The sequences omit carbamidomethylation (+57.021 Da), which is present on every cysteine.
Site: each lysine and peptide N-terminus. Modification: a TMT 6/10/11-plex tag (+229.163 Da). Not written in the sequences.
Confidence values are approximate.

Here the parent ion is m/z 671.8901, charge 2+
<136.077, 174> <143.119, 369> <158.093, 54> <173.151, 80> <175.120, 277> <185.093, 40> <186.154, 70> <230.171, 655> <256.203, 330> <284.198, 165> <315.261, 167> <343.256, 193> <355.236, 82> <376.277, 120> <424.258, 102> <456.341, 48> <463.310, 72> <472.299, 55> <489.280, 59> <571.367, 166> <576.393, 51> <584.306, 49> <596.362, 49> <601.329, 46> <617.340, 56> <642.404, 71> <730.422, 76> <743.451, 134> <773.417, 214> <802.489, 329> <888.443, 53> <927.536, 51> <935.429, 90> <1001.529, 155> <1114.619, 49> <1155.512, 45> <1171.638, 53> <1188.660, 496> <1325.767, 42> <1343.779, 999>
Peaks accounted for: 376.28 is y1 +K; 596.36 is y3 +GY; 343.26 is b1 +I; 472.30 is b2 +E; 315.26 is a1; 136.08 is imm Y; 230.17 is whole tag
Proposed sequence: IEQFGYK [50%]

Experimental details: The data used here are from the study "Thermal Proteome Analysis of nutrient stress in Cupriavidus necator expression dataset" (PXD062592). The sample under study is from Cupriavidus necator H16. Sample details: strain: H16; material: cells. Enzyme used for proteolysis: trypsin. The peptides were measured on Q Exactive. Where isotope peaks gave a fragment's charge, it was converted to its singly charged m/z.